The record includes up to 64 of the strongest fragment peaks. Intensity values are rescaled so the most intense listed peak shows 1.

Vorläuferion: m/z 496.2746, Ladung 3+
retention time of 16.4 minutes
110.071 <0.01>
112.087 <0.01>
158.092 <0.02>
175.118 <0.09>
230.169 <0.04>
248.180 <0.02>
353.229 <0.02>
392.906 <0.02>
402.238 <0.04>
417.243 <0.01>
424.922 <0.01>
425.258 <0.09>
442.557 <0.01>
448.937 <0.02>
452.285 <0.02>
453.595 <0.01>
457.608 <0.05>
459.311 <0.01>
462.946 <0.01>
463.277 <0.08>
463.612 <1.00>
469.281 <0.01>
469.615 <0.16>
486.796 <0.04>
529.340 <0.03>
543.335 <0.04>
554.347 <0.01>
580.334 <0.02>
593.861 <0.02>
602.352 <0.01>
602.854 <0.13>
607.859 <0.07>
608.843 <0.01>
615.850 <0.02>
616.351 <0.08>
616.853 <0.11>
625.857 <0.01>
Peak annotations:
175.118,y1
417.243,y3
452.285,b4^2+
158.092,y1-NH3
486.796,b5-H3PO4^2+
543.335,b6-H3PO4^2+
607.859,b7-H3PO4^2+
463.612,precursor-H3PO4^3+
459.311,internal K[+229.1629]T
112.087,R-NH3 immonium
230.169,cleaved tag
First choice: [+229.1629]-SK[+229.1629]TQS[+79.9663]LER
Probability: 80%
Close rivals: [+229.1629]-S[+79.9663]K[+229.1629]TQSLER (confidence 5%)
These differ only in where the modification sits.
From protein: Serine/threonine-protein kinase MRCK alpha isoform X1 (cdc42bpaa, A0AC58HQI4); Location: 1842-1849; Species: Danio rerio; Precursor neutral mass: 1485.802 Da

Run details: Taxonomy: Danio rerio. Sample details: material: liver; extract: IMAC phosphopeptide enrichment; tmt mix: wild type and elovl6 knockout livers. The proteins underwent trypsin digestion. The instrument was Q Exactive Plus, and the fragmentation method was HCD.